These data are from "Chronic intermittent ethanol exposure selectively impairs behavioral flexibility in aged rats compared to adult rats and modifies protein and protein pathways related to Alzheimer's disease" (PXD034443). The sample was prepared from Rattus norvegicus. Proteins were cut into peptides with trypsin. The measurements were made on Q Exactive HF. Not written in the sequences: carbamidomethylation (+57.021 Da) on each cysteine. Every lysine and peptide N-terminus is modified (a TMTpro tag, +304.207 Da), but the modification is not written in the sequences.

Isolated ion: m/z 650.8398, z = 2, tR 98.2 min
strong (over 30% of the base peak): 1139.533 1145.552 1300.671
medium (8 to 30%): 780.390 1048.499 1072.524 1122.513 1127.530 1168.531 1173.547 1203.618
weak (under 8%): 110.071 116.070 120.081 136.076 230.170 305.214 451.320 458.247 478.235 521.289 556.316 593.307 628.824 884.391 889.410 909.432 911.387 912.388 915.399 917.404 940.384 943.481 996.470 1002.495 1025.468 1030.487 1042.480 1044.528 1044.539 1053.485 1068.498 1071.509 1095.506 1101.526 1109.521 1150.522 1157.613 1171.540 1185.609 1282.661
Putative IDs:
#1 SEWTLELP with a sodium ion in place of a proton (+21.982 Da) (unlocalised): tentative
What each peak is:
- y1, 116.070
- whole tag, 305.214
- b2, 521.289
- y6, 780.390
- y7, 909.432
- a6, 1044.528
- b6, 1072.524
- a7, 1157.613
- b7, 1185.609
- p, 1300.671